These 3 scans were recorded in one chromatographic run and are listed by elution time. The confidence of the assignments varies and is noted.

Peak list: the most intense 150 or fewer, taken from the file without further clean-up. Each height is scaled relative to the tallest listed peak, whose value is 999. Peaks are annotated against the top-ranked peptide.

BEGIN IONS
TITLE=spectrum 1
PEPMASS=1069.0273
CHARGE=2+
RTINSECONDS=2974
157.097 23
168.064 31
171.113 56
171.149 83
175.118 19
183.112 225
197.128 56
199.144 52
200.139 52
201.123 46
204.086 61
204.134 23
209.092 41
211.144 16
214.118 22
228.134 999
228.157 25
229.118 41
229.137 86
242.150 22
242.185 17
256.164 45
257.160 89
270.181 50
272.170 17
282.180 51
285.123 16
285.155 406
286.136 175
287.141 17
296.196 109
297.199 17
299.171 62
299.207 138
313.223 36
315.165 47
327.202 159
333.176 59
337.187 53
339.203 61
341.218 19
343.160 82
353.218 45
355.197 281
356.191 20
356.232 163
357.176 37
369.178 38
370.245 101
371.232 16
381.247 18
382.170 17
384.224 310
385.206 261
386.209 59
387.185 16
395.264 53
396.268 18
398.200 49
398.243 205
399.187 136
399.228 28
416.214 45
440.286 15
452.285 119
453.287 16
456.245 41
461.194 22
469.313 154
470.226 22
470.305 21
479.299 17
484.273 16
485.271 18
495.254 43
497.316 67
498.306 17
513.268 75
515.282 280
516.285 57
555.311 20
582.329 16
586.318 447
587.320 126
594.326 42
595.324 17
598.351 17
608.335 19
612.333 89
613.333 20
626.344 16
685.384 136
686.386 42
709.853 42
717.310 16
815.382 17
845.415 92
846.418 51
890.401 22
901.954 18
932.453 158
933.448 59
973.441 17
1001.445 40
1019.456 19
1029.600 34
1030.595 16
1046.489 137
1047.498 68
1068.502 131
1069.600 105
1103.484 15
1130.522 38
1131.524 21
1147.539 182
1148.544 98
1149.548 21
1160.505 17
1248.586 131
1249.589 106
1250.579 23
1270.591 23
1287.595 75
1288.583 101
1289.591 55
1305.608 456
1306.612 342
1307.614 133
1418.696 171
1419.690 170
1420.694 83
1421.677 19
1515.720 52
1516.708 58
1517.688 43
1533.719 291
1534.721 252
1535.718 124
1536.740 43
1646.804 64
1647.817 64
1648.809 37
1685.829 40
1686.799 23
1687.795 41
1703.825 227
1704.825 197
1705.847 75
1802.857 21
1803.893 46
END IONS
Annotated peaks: no ion series assigned
First choice: no confident match
Precursor neutral mass: 2136.040 Da

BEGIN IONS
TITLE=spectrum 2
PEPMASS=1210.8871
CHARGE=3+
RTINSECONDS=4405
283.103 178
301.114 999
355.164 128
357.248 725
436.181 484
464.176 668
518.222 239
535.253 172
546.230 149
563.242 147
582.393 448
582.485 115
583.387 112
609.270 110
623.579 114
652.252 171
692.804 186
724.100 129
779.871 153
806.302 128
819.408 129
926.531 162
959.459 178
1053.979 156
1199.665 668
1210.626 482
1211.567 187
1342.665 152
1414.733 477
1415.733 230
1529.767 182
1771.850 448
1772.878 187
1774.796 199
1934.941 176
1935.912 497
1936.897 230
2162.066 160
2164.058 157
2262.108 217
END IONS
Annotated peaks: no ion series assigned
First choice: unknown
Precursor neutral mass: 3629.639 Da

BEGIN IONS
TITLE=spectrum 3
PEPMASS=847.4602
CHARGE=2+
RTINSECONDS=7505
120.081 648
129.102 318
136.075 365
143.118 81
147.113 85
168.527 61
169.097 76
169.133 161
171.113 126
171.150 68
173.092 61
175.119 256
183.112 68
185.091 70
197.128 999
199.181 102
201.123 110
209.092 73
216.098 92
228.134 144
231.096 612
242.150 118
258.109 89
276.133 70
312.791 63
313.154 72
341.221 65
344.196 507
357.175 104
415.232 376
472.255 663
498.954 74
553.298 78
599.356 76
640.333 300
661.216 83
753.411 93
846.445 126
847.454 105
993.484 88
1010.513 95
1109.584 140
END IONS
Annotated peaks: no ion series assigned
First choice: unknown
Precursor neutral mass: 1692.906 Da

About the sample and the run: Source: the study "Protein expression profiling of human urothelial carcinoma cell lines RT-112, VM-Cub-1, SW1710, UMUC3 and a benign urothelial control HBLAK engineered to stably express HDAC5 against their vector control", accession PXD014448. The sample under study is from Homo sapiens. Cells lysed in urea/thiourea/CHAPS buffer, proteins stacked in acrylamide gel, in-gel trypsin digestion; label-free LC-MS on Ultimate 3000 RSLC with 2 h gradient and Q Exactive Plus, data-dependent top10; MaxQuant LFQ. Sample details: strain: HBLAK; material: cultured cells; genotype: empty vector control; health: benign urothelial; medium: CnT-Prime epithelial culture medium. Protein cleavage by trypsin. MS/MS fragmentation: HCD.